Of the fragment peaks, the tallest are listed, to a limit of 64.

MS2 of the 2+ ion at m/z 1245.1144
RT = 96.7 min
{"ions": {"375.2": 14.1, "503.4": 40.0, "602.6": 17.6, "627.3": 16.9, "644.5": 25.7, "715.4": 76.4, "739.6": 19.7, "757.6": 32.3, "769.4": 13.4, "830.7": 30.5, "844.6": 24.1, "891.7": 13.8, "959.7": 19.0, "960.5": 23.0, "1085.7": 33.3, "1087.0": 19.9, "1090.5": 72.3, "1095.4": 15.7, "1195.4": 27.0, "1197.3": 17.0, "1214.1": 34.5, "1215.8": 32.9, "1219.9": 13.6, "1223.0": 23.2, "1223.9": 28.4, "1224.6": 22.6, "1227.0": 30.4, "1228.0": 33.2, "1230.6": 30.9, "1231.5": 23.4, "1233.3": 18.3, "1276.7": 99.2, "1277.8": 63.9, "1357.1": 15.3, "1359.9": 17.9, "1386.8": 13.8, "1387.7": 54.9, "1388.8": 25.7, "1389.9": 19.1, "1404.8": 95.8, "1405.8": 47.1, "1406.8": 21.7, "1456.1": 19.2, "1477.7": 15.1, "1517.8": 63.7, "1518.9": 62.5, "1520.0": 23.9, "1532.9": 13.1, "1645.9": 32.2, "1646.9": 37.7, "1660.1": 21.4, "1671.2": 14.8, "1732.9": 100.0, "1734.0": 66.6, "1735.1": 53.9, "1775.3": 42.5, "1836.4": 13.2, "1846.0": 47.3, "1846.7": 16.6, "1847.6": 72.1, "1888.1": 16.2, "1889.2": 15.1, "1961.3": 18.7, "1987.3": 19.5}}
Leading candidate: [Carbamidomethyl]-KLETDISQIQGEMEDIVQEAR - 40%; alternatively K[Carbamidomethyl]LETDISQIQGEMEDIVQEAR - 10%; alternatively KLE[Carbamidomethyl]TDISQIQGEMEDIVQEAR - 10%; alternatively KLETD[Carbamidomethyl]ISQIQGEMEDIVQEAR - 10%
The site of the modification is ambiguous.
Fragment ions, taking the likeliest candidate: {"y3": 375.2, "y4": 503.4, "y5": 602.6, "b5-NH3": 627.3, "b5": 644.5, "y6": 715.4, "b6-H2O": 739.6, "b6": 757.6, "y7 or b14++": 830.7, "b7": 844.6, "y8": 959.7, "b9": 1085.7, "y9": 1090.5, "y11": 1276.7, "y11 13C": 1277.8, "y12-H2O": 1386.8, "y12": 1404.8, "y12 13C": 1405.8, "y13": 1517.8, "y13 13C": 1518.9, "y14": 1645.9, "y14 13C": 1646.9, "y15": 1732.9, "y15 13C": 1734.0, "y16": 1846.0, "b16": 1888.1, "b16 13C": 1889.2}

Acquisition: The biological material was derived from Mus musculus. The sample: strain: C57BL/6J; material: soleus muscle; treatment: hindlimb unloading. Enzymatic digestion was performed using trypsin. The data come from LTQ Orbitrap Elite. Expect fragment mass errors of up to 0.5 m/z.